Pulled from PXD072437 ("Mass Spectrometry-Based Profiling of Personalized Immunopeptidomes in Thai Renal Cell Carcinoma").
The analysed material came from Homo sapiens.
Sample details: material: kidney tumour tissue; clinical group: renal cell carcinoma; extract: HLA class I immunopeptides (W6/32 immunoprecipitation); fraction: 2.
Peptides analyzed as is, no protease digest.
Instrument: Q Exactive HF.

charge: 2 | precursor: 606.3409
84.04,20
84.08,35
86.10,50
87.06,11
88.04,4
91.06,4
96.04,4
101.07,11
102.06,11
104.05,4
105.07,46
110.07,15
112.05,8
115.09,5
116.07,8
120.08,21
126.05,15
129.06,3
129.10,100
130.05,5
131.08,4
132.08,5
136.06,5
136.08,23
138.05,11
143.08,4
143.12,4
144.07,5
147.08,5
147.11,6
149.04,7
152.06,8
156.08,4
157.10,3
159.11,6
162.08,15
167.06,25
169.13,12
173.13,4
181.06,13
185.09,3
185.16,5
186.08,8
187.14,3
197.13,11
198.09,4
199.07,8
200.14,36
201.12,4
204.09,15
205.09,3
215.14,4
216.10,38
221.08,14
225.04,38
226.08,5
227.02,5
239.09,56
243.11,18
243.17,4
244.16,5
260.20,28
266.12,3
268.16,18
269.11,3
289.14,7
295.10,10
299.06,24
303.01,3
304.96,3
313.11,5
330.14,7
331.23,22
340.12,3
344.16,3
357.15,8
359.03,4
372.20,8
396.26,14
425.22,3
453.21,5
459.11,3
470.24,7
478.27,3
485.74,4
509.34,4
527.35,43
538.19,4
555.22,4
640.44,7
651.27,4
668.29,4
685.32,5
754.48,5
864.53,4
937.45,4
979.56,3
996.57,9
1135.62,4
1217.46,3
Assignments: 260.20 -> y2 +KL | 331.23 -> y3 +A | 527.35 -> y5 +PV | 640.44 -> y6 +L | 754.48 -> y7 +N | 216.10 -> b2 +SQ | 330.14 -> b3 +N | 685.32 -> b6 +QNL | 243.17 -> y2-NH3 | 979.56 -> y9-NH3 | 198.09 -> b2-H2O | 199.07 -> b2-NH3 | 313.11 -> b3-NH3 | 555.22 -> b5-NH3 | 668.29 -> b6-NH3 | 268.16 -> int PVA | 357.15 -> int NQN | 396.26 -> int PVAK | 470.24 -> int NQNL | 84.04 -> Q-NH3 immonium | 84.08 -> K-NH3 immonium | 86.10 -> L/I immonium | 87.06 -> N immonium | 101.07 -> Q immonium
First choice: SQNQNLPVAKL (0.99)
Calculated monoisotopic mass: 1210.6670 Da | Intensity explained: 32% | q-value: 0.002 | Taxon: Homo sapiens | Precursor neutral mass: 1210.667 Da